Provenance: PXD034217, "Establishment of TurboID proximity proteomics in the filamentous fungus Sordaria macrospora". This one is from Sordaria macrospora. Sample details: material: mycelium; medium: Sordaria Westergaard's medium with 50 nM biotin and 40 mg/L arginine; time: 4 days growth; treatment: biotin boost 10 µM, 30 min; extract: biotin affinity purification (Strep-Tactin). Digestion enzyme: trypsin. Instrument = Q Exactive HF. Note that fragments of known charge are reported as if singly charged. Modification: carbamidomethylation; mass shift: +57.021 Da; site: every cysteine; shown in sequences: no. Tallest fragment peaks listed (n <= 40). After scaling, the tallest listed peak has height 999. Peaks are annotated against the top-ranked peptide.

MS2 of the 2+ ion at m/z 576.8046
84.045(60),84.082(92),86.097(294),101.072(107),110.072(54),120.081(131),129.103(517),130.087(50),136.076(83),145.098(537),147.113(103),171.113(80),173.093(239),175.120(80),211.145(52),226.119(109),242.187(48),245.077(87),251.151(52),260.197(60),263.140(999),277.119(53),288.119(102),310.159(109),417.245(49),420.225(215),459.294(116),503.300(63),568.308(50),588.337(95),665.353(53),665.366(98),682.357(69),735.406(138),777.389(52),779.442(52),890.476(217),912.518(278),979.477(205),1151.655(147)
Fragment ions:
84.045 immonium Q-17
84.082 immonium K-17
86.097 immonium L/I
101.072 immonium Q
120.081 immonium F
171.113 b2
263.140 y2
420.225 internal PPPQ
568.308 b6
665.366 b7
682.357 y6
890.476 b9
What it could be:
- LGGDKPPPQPF	confident, 99%
Modifications: none | Calculated monoisotopic mass: 1151.5975 Da | Precursor error: -2.5 ppm | Bond coverage: 5 of 10 | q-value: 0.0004 | Protein's organism: Sordaria macrospora | Precursor neutral mass: 1151.595 Da | Residues the ladder does not order: L1-G2, G3-K5, P8-Q9, P10-F11